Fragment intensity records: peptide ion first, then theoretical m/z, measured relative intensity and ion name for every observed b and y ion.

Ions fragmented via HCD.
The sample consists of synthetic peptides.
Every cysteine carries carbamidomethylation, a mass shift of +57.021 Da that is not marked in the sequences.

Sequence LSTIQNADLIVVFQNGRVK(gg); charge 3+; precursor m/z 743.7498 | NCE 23
201.123, 21 [b2+]
261.156, 32 [y1+]
302.171, 14 [b3+]
344.198, 2 [y5++]
360.224, 24 [y2+]
408.228, 9 [y6++]
415.255, 17 [b4+]
481.762, 31 [y7++]
516.325, 7 [y3+]
531.296, 23 [y8++]
543.314, 11 [b5+]
573.347, 31 [y4+]
580.830, 16 [y9++]
637.372, 4 [y10++]
657.357, 5 [b6+]
687.390, 58 [y5+]
728.394, 8 [b7+]
751.428, 6 [y12++]
786.946, 14 [y13++]
815.448, 59 [y6+]
843.421, 10 [b8+]
843.968, 44 [y14++]
907.997, 100 [y15++]
935.513, 11 [b17++]
956.505, 26 [b9+]
962.517, 80 [y7+]
964.539, 36 [y16++]
985.047, 11 [b18++]
1015.063, 34 [y17++]
1058.579, 20 [y18++]
1061.585, 38 [y8+]
1069.589, 29 [b10+]
1160.653, 23 [y9+]
1168.657, 22 [b11+]
1267.726, 11 [b12+]
1273.738, 4 [y10+]

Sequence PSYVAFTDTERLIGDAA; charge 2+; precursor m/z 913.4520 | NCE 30
161.092, 7 [y2+]
185.092, 42 [b2+]
348.155, 100 [b3+]
446.225, 3 [y5+]
447.224, 57 [b4+]
473.254, 2 [y9++]
518.261, 35 [b5+]
634.301, 14 [b11++]
665.329, 14 [b6+]
690.843, 16 [b12++]
715.410, 7 [y7+]
747.385, 3 [b13++]
833.410, 10 [b15++]
844.452, 5 [y8+]
945.500, 24 [y9+]
1060.527, 26 [y10+]
1161.575, 53 [y11+]
1267.595, 3 [b11+]
1308.643, 61 [y12+]
1379.680, 76 [y13+]
1380.679, 67 [b12+]
1478.749, 21 [y14+]
1641.812, 5 [y15+]
1728.844, 4 [y16+]

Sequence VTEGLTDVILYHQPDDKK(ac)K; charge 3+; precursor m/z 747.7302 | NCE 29
147.113, 12 [y1+]
201.123, 58 [b2+]
317.218, 22 [y2+]
387.187, 12 [b4+]
445.313, 18 [y3+]
500.271, 3 [b5+]
519.272, 8 [y8++]
560.340, 16 [y4+]
600.804, 12 [y9++]
657.346, 23 [y10++]
713.888, 22 [y11++]
763.422, 30 [y12++]
772.420, 54 [y6+]
820.936, 32 [y13++]
871.460, 91 [y14++]
900.479, 12 [y7+]
928.002, 19 [y15++]
928.499, 19 [b9+]
956.512, 100 [y16++]
1021.034, 93 [y17++]
1037.537, 34 [y8+]
1071.557, 39 [y18++]
1200.601, 24 [y9+]
1313.685, 17 [y10+]
1426.769, 9 [y11+]

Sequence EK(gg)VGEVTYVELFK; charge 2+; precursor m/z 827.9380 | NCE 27
147.113, 6 [y1+]
294.181, 15 [y2+]
372.188, 32 [b2+]
407.265, 10 [y3+]
471.256, 34 [b3+]
528.278, 3 [b4+]
536.308, 15 [y4+]
635.376, 13 [y5+]
657.320, 4 [b5+]
756.389, 5 [b6+]
763.417, 10 [y12++]
798.440, 16 [y6+]
857.436, 4 [b7+]
899.487, 38 [y7+]
998.556, 37 [y8+]
1020.500, 3 [b8+]
1119.568, 4 [b9+]
1127.598, 11 [y9+]
1184.620, 100 [y10+]
1248.611, 4 [b10+]
1283.688, 83 [y11+]

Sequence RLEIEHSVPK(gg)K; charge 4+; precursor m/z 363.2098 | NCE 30
147.113, 39 [y1+]
243.655, 6 [y3++]
270.192, 49 [b2+]
389.251, 16 [y2+]
389.714, 63 [b6++]
399.235, 77 [b3+]
433.230, 68 [b7++]
482.764, 12 [b8++]
486.303, 26 [y3+]
512.319, 32 [b4+]
641.362, 100 [b5+]
778.421, 7 [b6+]
865.453, 12 [b7+]
964.521, 17 [b8+]

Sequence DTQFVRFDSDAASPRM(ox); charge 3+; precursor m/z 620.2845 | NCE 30
217.082, 25 [b2+]
289.142, 7 [y5++]
324.660, 2 [y6++]
345.140, 14 [b3+]
374.193, 1 [b6++]
419.207, 5 [y3+]
492.209, 9 [b4+]
506.239, 2 [y4+]
577.276, 28 [y5+]
591.277, 1 [b5+]
606.270, 2 [b10++]
634.788, 26 [y11++]
648.313, 28 [y6+]
684.322, 44 [y12++]
747.378, 5 [b6+]
757.856, 100 [y13++]
763.340, 9 [y7+]
821.886, 50 [y14++]
850.372, 11 [y8+]
894.447, 2 [b7+]
965.399, 2 [y9+]
1009.474, 4 [b8+]
1096.506, 2 [b9+]
1112.468, 2 [y10+]
1211.533, 5 [b10+]
1282.570, 1 [b11+]